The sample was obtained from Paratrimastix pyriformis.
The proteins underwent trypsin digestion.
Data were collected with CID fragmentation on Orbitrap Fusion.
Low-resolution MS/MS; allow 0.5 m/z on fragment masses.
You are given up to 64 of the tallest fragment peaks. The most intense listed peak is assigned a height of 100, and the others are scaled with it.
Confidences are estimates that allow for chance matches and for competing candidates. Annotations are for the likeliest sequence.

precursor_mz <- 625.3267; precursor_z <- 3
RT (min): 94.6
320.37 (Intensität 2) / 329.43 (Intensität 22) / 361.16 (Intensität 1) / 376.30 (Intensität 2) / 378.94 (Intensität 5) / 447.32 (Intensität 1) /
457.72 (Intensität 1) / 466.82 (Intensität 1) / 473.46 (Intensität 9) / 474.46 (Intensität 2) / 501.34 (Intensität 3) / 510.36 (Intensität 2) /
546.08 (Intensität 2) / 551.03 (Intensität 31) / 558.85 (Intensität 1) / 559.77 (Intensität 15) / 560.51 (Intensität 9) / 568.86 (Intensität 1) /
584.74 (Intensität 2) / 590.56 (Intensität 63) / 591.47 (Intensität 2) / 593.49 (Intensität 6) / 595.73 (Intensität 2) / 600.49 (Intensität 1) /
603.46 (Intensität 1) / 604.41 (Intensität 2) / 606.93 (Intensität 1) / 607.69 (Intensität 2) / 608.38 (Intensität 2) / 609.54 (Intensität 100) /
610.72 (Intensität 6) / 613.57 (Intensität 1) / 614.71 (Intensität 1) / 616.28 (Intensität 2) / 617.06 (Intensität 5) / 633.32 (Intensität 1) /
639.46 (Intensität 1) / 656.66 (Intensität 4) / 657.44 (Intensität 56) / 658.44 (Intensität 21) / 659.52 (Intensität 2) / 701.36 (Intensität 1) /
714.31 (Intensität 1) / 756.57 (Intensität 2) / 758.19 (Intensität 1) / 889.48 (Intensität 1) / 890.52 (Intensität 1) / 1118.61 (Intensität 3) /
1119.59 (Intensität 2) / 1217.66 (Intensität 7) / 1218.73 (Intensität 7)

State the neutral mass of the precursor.
Taking the proton mass 1.00728 off the m/z and then multiplying by 3 gives 1872.958 Da.

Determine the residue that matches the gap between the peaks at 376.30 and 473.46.
It works out to 97.16, which fits proline (P) (residue mass 97.05).

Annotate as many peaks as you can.
| m/z | ion |
|---|---|
| 329.43 | y4 2+ |
| 376.30 | y1 |
| 378.94 | y5 2+ |
| 473.46 | y2 |
| 474.46 | y2 isotope |
| 501.34 | b6-H2O 2+ |
| 510.36 | b6 2+ |
| 551.03 | b7-H2O 2+ |
| 559.77 | b7 2+ |
| 560.51 | y3 |
| 609.54 | b8 2+ |
| 657.44 | y4 |
| 658.44 | y4 isotope |
| 756.57 | y5 |
| 1118.61 | b7 |
| 1119.59 | b7 isotope |
| 1217.66 | b8 |

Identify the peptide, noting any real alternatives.
(+229.16)-M(+15.99)M(+15.99)C(+57.02)TFSVVPSPK(+229.16) 99%

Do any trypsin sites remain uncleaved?
Zero.

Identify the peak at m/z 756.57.
Ion y5 is the peak at m/z 756.57: the last 5 residues (VPSPK), charge 1+.

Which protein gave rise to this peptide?
Tubulin beta chain (PAPYR_744, A0ABQ8UUD6), residues 163 to 174 (shared; other genes: 1).

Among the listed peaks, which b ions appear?
b6, b7 and b8.